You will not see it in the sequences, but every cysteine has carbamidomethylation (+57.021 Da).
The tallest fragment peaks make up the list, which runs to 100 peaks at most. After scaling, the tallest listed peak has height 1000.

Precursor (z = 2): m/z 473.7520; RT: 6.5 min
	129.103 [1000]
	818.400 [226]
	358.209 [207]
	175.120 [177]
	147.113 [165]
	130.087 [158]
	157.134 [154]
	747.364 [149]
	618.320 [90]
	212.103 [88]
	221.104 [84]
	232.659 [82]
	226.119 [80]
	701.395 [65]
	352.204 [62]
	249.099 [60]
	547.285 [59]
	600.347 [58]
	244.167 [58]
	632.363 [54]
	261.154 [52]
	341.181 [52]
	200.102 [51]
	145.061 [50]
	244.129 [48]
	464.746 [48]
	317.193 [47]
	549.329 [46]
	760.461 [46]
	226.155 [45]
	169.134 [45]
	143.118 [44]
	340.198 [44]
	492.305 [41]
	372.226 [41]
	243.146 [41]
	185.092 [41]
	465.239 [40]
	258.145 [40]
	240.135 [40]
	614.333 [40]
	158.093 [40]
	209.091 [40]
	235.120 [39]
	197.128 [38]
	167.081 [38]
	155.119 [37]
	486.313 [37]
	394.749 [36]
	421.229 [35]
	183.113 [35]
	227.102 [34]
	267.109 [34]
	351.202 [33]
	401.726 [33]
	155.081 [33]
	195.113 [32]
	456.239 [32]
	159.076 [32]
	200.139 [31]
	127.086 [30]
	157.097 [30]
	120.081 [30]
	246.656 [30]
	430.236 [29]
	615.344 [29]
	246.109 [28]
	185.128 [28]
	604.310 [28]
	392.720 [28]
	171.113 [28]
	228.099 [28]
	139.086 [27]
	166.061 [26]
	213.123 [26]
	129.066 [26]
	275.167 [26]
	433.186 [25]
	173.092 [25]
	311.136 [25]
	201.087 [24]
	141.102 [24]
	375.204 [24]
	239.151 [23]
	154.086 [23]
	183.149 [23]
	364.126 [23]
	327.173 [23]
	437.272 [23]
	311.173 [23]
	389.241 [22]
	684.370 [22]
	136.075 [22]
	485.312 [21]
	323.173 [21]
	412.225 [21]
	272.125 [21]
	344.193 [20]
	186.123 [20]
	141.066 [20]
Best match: KAEATEAAR - 99%
PTMs: none
Chemical formula: C38H67N13O15
Error: +1.6 ppm
Bonds covered: 6 of 8
Protein's organism: Homo sapiens
Neutral mass: 945.489 Da
Annotated peaks:
y1: 175.120
y3: 317.193
y5: 547.285
y6: 618.320
y7: 747.364
y8: 818.400
b2: 200.139
y1-NH3: 158.093
b2-NH3: 183.113
b3-H2O: 311.173
p-H2O++: 464.746
p-NH3++: 465.239

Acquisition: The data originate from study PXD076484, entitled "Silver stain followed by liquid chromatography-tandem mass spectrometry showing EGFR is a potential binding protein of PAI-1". Taxon: Homo sapiens. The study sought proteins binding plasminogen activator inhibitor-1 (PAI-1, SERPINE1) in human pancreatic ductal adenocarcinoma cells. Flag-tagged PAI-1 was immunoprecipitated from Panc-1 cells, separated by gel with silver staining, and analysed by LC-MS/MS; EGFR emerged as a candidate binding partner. Recorded for this sample: strain: Panc-1; material: pancreatic ductal adenocarcinoma cells; treatment: pull-down with bait Flag-PAI-1; extract: anti-Flag immunoprecipitate. Protein cleavage by trypsin. Recorded with HCD fragmentation (instrument: Q Exactive Plus).